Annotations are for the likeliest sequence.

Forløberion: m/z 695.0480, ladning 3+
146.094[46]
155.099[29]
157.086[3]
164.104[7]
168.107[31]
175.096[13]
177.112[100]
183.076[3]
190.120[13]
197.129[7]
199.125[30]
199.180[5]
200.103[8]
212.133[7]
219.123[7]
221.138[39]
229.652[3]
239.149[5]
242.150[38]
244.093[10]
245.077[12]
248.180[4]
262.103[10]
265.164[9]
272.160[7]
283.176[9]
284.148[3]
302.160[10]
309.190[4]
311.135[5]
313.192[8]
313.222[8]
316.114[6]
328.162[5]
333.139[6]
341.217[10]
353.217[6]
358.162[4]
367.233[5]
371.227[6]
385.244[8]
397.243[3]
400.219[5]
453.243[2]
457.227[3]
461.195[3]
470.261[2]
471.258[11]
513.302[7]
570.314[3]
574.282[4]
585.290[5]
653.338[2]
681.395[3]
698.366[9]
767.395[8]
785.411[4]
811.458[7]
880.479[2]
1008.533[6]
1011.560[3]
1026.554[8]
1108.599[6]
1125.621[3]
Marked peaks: 242.150 is b3, 244.093 is y2-H2O, 245.077 is y2-NH3, 262.103 is y2, 272.160 is int ISA, 313.222 is a4, 316.114 is y3-NH3, 328.162 is int QAQ, 333.139 is y3, 341.217 is b4, 358.162 is int EDI, 385.244 is int LISA, 400.219 is int SALQ, 457.227 is int LVED, 461.195 is y4, 470.261 is b5, 574.282 is y5, 585.290 is b6, 698.366 is b7, 811.458 is b8, 1008.533 is b10-H2O, 1026.554 is b10, 1108.599 is b11-NH3, 1125.621 is b11
Peptide call: GALVEDIINTVLISALQAQD
Estimated confidence: moderate, 65%
Other contenders: GALVEDIINTVLISAIQAQD, very low, 35%
These differ only by I and L, which have the same mass.

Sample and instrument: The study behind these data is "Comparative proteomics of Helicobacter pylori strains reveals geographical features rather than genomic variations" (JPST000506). Sample details: organism: Helicobacter pylori. Proteolysis was carried out with trypsin.